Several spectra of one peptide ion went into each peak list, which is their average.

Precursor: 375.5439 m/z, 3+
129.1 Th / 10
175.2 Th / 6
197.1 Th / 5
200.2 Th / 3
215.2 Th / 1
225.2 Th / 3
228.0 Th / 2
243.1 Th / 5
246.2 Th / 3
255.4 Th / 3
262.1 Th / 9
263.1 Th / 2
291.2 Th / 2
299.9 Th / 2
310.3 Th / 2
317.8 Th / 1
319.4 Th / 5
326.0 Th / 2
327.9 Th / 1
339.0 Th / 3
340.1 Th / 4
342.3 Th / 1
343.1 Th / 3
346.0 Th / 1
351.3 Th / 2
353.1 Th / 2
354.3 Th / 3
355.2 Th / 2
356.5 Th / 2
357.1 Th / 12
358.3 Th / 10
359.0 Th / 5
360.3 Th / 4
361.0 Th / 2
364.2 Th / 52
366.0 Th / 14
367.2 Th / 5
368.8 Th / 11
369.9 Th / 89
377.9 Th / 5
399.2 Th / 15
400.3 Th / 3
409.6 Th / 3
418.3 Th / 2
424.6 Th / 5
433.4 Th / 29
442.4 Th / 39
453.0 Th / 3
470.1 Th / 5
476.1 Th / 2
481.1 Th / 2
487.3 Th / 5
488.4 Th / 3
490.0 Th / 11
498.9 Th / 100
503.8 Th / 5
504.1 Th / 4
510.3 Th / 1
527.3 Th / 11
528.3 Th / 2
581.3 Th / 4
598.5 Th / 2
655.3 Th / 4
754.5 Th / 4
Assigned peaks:
175.2: y1
262.1: y2
399.2: y3
527.3: y4
655.3: y5
754.5: y6
442.4: y7++
498.9: y8++
364.2: b6++
368.8: y6-H2O++
433.4: y7-H2O++
490.0: y8-H2O++
225.2: b2-NH3
369.9: precursor-H2O+++
400.3: y3 M+1
528.3: y4 M+1
Interpretation: KIEVQQHSR
Conf.: 99%
Other candidates: none
Molecular formula: C47H81N17O15
Share of listed intensity explained: 69%
Stretches of unproven order: none

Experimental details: The origin of the sample is Schizosaccharomyces pombe. Fragmented using CID. The fragment scans are low resolution (about ±0.5 m/z).